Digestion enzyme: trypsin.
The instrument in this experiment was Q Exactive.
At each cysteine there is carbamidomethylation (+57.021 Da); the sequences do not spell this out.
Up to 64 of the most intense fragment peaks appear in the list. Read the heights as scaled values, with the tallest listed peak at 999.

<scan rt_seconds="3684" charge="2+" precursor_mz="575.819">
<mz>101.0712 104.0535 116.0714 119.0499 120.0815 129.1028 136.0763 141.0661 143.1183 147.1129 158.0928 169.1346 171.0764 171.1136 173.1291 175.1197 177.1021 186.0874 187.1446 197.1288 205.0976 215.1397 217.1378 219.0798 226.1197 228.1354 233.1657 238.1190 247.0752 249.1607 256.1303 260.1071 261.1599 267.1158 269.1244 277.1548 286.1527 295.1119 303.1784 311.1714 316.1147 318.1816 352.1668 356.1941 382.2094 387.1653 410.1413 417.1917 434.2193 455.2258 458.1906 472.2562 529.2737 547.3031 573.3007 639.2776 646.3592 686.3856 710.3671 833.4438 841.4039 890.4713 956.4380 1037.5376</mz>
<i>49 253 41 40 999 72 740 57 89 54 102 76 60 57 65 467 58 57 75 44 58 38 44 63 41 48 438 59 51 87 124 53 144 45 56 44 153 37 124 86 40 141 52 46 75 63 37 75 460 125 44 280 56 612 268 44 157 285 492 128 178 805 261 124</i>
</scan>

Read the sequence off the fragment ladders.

The neutral mass of the precursor (m/z 575.819, 2+) is 1149.623 Da.

y-ion ladder, read starting at the C-terminus, from H2O plus a proton (19.018):
y1 175.1197: +156.1019 = R
y 472.2562: +297.1365 = residues not identified by this step
y 573.3007: +101.0445 = T
y 686.3856: +113.0849 = L/I
y 833.4438: +147.0582 = F
y 890.4713: +57.0275 = G
y 1037.5376: +147.0663 = F
Delta (MH+ - last y): 113.09 = L/I

The b ladder begins at 1.007 (a proton) and is read from the N-terminus:
b2 261.1599: +260.1526 = tentatively F + L/I, order unknown
b3 318.1816: +57.0217 = G

These singly charged ions give only part of the sequence: LFGFLT[297.1365]R. L stands for leucine or isoleucine, which have the same mass.

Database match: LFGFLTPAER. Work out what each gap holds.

The gap of 297.1365 is PAE, calculated 297.132.
Total: 1149.618 Da calculated, 1149.623 Da from the precursor.

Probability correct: 0.99
Peaks accounted for:
y1 175.1197
y4 472.2562
y5 573.3007
y6 686.3856
y7 833.4438
y8 890.4713
y9 1037.5376
b2 261.1599
b3 318.1816
y1-NH3 158.0928
y2-H2O 286.1527
y4-NH3 455.2258
a2 233.1657
internal FG-CO 177.1021
internal LT-CO 187.1446
internal LT-H2O 197.1288
internal FG 205.0976
internal LT 215.1397
internal FGF 352.1668
immonium F 120.0815
Looks chimeric with: AGLNAGDGIDMYLMQR, charge 3, m/z 575.61; its peaks: y2 303.1784, b4 356.1941, y3 434.2193, y4 547.3031, y5 710.3671, y6 841.4039, y7 956.4380